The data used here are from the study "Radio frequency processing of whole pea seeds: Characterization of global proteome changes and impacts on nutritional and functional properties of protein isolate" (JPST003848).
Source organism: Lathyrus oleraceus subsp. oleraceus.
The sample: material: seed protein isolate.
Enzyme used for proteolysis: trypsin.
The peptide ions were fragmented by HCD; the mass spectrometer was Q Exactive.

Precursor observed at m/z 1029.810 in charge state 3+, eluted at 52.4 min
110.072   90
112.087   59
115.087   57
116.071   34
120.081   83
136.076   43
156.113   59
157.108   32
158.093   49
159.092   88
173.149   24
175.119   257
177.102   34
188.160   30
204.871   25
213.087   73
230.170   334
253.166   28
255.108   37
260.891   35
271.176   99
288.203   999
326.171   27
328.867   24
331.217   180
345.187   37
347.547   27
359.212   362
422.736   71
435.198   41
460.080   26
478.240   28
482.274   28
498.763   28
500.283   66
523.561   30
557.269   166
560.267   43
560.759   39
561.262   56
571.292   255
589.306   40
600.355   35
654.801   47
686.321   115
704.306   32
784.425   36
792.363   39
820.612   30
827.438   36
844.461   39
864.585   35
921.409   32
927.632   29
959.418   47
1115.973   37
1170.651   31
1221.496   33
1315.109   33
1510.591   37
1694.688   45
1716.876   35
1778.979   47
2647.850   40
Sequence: [TMT6plex]-EPDN[Deamidated]RYDSEAGFTETWDSTRPDLR
Confidence: fairly confident, 90%
Could also be: none
Mods: a TMT 6/10/11-plex tag on the N-terminus and deamidation on N4
Matched intensity: 68%
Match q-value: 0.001
Protein: Cupin type-1 domain-containing protein (KIW84_032049, A0A9D4XTC5)
Protein positions: 46-69
Species: Pisum sativum
Precursor neutral mass: 3086.408 Da
Order not fixed by the main ion series: P2-D3, R5-D7, S8-E14, T15-D17, S18-R20, P21-D22
Marked peaks: 288.203 = y2, 359.212 = b1, 230.170 = whole tag, 175.119 = y1, 571.292 = b3, 331.217 = a1, 686.321 = b4, 271.176 = y2-NH3, 159.092 = imm W, 120.081 = imm F, 213.087 = internal PD, 422.736 = y7 2+, 500.283 = y4, 112.087 = imm R-NH3, 158.093 = y1-NH3, 136.076 = imm Y, 435.198 = internal N[Deamidated]RY, 560.759 = b7 2+, 844.461 = y7, 345.187 = internal STR, 827.438 = y7-NH3, 921.409 = b14 2+, 157.108 = y1-H2O, 482.274 = y4-H2O, 326.171 = internal PDL